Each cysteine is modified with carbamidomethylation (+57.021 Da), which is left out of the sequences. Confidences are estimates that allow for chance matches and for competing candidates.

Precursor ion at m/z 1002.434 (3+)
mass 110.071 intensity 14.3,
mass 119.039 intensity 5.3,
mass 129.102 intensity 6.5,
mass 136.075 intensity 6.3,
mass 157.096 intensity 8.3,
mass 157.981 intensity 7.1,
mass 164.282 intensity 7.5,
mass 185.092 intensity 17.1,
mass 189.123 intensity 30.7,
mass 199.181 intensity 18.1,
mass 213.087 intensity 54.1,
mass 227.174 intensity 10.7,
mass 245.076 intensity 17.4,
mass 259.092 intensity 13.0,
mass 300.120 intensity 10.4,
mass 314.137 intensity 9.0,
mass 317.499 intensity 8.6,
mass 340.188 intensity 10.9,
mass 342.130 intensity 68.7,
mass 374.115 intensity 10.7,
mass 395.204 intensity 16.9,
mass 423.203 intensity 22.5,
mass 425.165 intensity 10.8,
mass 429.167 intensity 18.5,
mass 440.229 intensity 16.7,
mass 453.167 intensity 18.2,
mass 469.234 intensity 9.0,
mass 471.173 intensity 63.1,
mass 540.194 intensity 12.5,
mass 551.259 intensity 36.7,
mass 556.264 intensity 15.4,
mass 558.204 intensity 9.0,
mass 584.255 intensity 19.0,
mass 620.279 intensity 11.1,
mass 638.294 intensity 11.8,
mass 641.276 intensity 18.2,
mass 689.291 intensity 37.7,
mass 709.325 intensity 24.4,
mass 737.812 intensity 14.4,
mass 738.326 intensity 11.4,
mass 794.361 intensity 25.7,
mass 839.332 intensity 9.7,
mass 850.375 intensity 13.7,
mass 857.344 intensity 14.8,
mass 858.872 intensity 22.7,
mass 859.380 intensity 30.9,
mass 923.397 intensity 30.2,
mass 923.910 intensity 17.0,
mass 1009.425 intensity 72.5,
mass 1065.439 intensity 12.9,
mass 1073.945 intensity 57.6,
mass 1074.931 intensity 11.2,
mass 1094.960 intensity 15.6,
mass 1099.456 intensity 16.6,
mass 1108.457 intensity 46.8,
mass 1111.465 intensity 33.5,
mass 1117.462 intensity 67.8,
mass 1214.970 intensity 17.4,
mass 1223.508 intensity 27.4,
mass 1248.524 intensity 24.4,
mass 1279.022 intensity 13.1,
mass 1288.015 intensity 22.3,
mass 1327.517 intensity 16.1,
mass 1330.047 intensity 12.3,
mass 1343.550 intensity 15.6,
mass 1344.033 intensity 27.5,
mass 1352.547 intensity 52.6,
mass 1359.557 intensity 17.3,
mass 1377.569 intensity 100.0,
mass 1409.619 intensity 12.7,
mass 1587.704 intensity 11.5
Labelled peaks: 189.123 y2, 423.203 b4, 551.259 b5, 638.294 b6, 709.325 b7, 1111.465 b11, 1248.524 b12, 1377.569 b13, 689.291 b13^2, 737.812 b14^2, 1587.704 b15, 794.361 b15^2, 858.872 b16^2, 923.397 b17^2, 1009.425 b19^2, 1073.945 b20^2, 1117.462 b21^2, 1223.508 b23^2, 1288.015 b24^2, 1352.547 b25^2, 620.279 b6-H2O, 850.375 b9-NH3, 1359.557 b13-H2O, 1065.439 b20-NH3^2, 1108.457 b21-H2O^2, 1214.970 b23-NH3^2, 1279.022 b24-H2O^2, 1343.550 b25-H2O^2, 1344.033 b25-NH3^2, 395.204 a4, 157.096 internal SP-CO, 185.092 internal SP, 199.181 internal LI-CO, 213.087 internal PD, 227.174 internal LI, 245.076 internal ED, 259.092 internal EE, 300.120 internal SPD, 314.137 internal ESP, 340.188 internal EPL, 342.130 internal PDE, 471.173 internal PDEE, 584.255 internal PDEEL, 641.276 internal PLEEGD, 110.071 H immonium, 859.380 b16^2 iso1
Likeliest peptide: LGDHQSAGTEDHEPLEEGDESPDEELIG (very strong)
Elemental formula: C123H185N33O55; Bonds covered: 18 of 27; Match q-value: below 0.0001; Protein's organism: Toxoplasma gondii; Observed mass: 3004.280 Da; Residues whose order the peaks leave open: L1-H4, G8-D11, G18-D19, P22-D23, I27-G28

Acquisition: Organism: Toxoplasma gondii ME49. Experimental condition: strain: ME49; extract: in-gel tryptic digest. Digestion of the proteins employed trypsin. The spectra were recorded on Orbitrap Eclipse.